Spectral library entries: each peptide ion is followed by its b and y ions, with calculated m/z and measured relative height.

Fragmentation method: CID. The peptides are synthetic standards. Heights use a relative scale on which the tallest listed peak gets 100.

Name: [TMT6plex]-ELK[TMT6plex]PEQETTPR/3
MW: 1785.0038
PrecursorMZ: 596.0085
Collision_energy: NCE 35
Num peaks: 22
175.119 3 y1+
272.172 7 y2+
359.213 20 b1+
373.219 3 y3+
415.281 56 b3++
430.709 7 y7++
463.807 5 b4++
472.297 13 b2+
474.267 41 y4+
479.235 2 y8++
528.329 46 b5++
603.310 3 y5+
656.879 100 b7++
657.864 31 y9++
707.403 31 b8++
714.406 44 y10++
731.368 26 y6+
757.927 43 b9++
806.453 26 b10++
829.555 10 b3+
860.411 3 y7+
957.464 41 y8+

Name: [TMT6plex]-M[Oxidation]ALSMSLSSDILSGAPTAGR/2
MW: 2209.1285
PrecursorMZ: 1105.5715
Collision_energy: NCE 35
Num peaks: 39
377.206 6 b1+
404.225 1 y4+
448.243 5 b2+
471.772 4 y10++
501.278 37 y5+
561.327 10 b3+
572.315 9 y6+
616.318 1 y13++
629.337 18 y7+
648.359 9 b4+
672.859 1 y14++
716.369 37 y8+
779.399 9 b5+
781.896 1 y16++
825.412 2 y17++
829.453 28 y9+
866.431 11 b6+
881.954 2 y18++
917.472 21 y19++
942.537 100 y10+
979.515 13 b7+
1057.564 17 y11+
1066.547 14 b8+
1144.596 22 y12+
1153.579 3 b9+
1231.628 47 y13+
1268.606 34 b10+
1344.712 21 y14+
1381.690 13 b11+
1431.744 45 y15+
1494.775 11 b12+
1562.784 17 y16+
1581.807 5 b13+
1638.828 4 b14+
1649.816 35 y17+
1709.865 13 b15+
1762.900 12 y18+
1833.938 13 y19+
1907.966 1 b17+

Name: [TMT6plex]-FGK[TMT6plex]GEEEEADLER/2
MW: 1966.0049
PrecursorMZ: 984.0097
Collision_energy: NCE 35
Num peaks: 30
304.162 2 y2+
377.239 5 b1+
417.246 71 y3+
434.260 2 b2+
532.273 6 y4+
553.816 3 b6++
603.310 28 y5+
618.337 5 b7++
682.859 9 b8++
718.377 4 b9++
732.352 23 y6+
767.383 10 y11++
775.891 34 b10++
791.518 18 b3+
848.539 10 b4+
861.395 24 y7+
896.954 27 b12++
977.582 10 b5+
990.437 8 y8+
1106.625 25 b6+
1119.480 2 y9+
1176.501 20 y10+
1235.667 26 b7+
1364.710 32 b8+
1435.747 9 b9+
1533.759 6 y11+
1550.774 100 b10+
1590.781 12 y12+
1663.858 4 b11+
1792.901 39 b12+

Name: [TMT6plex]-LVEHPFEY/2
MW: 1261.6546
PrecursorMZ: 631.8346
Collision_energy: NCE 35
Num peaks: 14
311.124 2 y2+
343.254 1 b1+
354.716 9 b4++
403.242 5 b5++
442.323 2 b2+
458.192 2 y3+
476.776 24 b6++
541.298 100 b7++
555.245 29 y4+
571.365 9 b3+
692.304 1 y5+
708.424 61 b4+
821.346 1 y6+
952.545 2 b6+

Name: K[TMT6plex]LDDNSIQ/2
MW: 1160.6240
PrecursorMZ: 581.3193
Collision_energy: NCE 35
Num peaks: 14
260.160 9 y2+
347.193 2 y3+
408.227 3 b5++
451.743 9 b6++
461.235 4 y4+
471.349 5 b2+
508.285 40 b7++
586.376 5 b3+
691.289 3 y6+
701.403 3 b4+
804.373 5 y7+
815.446 6 b5+
902.478 19 b6+
1015.562 100 b7+

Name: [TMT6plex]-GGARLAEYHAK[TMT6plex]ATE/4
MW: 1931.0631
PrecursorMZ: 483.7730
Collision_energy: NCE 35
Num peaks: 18
249.108 1 y2+
286.179 2 b4++
378.240 1 b6++
395.551 24 b9+++
415.250 5 b3+
419.230 12 b10+++
443.253 100 y6++
454.580 1 y10+++
524.785 38 y7++
538.316 16 b11+++
561.995 8 b12+++
571.351 1 b4+
592.822 19 b9++
595.677 3 b13+++
624.825 2 y9++
677.403 6 y4+
681.367 2 y10++
748.440 8 y5+

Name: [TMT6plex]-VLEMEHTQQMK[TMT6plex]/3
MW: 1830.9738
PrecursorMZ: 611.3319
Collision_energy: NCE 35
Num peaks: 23
318.191 2 y3++
329.239 4 b1+
376.276 69 y1+
432.744 8 y5++
442.323 4 b2+
484.757 81 b6++
501.274 33 y6++
507.316 75 y2+
535.281 100 b7++
565.795 8 y7++
571.365 27 b3+
631.315 15 y8++
635.375 75 y3+
663.340 54 b9++
695.836 4 y9++
702.406 10 b4+
728.860 40 b10++
752.378 15 y10++
763.433 75 y4+
831.448 71 b5+
864.481 40 y5+
968.507 25 b6+
1069.555 4 b7+

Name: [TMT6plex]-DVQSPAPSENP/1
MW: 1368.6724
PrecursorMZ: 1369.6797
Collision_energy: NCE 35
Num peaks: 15
444.266 3 b2+
543.241 6 y5+
572.324 13 b3+
614.278 2 y6+
659.356 26 b4+
711.331 6 y7+
756.409 9 b5+
798.363 3 y8+
827.446 46 b6+
924.499 8 b7+
926.421 1 y9+
1011.531 7 b8+
1025.490 2 y10+
1140.573 28 b9+
1254.616 100 b10+